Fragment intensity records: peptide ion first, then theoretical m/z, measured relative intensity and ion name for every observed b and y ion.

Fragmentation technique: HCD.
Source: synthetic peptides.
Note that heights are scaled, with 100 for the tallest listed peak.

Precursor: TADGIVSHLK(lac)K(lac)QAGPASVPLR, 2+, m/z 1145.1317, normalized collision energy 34
173.092 8 b2
175.119 22 y1
288.119 9 b3
288.203 3 y2
345.140 29 b4
385.256 75 y3
458.225 19 b5
484.324 14 y4
557.293 8 b6
571.356 15 y5
642.393 3 y6
644.325 5 b7
711.883 1 b12^2
739.446 31 y7
754.943 1 y13^2
781.384 24 b8
796.468 62 y8
823.473 28 y14^2
866.989 26 y15^2
867.505 66 y9
894.468 30 b9
916.523 14 y16^2
973.065 1 y17^2
995.563 61 y10
1001.576 26 y18^2
1059.089 9 y19^2
1094.584 34 b10
1094.608 34 y20^2
1195.679 76 y11
1294.700 20 b11
1395.795 100 y12
1422.759 15 b12
1493.796 12 b13
1508.880 69 y13
1550.817 6 b14
1645.938 34 y14
1718.907 2 b16
1732.970 55 y15
1805.939 2 b17
1832.039 20 y16
1905.008 4 b18

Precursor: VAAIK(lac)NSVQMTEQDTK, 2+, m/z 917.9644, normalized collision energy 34
147.113 17 y1
171.113 54 b2
242.150 100 b3
248.160 14 y2
355.234 8 b4
428.250 14 b8^2
491.246 25 y4
555.350 8 b5
620.289 23 y5
721.336 23 y6
852.377 29 y7
980.435 28 y8
1079.504 19 y9
1166.536 23 y10
1280.579 95 y11
1480.695 37 y12

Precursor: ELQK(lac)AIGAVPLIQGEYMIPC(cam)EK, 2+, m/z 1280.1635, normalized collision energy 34
147.113 8 y1
243.134 19 b2
276.155 23 y2
371.193 54 b3
571.309 68 b4
642.346 100 b5
755.430 36 b6
812.451 24 b7
883.488 40 b8
982.557 23 b9
1126.491 10 y9